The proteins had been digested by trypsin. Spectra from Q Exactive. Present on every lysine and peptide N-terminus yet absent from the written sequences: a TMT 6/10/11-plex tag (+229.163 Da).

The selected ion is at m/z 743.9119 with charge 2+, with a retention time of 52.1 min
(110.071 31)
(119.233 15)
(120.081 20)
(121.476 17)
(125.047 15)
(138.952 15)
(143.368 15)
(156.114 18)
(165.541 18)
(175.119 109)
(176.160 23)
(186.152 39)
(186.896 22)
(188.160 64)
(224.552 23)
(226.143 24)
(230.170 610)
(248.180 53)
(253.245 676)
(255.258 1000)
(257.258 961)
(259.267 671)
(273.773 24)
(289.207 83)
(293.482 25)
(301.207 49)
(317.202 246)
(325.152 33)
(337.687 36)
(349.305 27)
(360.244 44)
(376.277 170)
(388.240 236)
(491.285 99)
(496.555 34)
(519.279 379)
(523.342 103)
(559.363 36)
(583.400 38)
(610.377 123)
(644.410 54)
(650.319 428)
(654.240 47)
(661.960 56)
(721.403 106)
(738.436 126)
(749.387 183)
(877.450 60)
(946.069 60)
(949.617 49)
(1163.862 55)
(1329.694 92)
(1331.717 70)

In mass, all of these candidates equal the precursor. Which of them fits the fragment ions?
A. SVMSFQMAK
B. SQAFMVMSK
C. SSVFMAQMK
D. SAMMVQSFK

Option D. Matched b and y fragment ions: 2 for A, 2 for B, 2 for C and 10 for D.

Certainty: 99%
Assignments:
immonium F 120.081
whole tag 230.170
a1 289.207
b1 317.202
a2 360.244
y1 376.277
b2 388.240
a3 491.285
b3 519.279
y2 523.342
y3 610.377
b4 650.319
y4-NH3 721.403
y4 738.436
b5 749.387
b6 877.450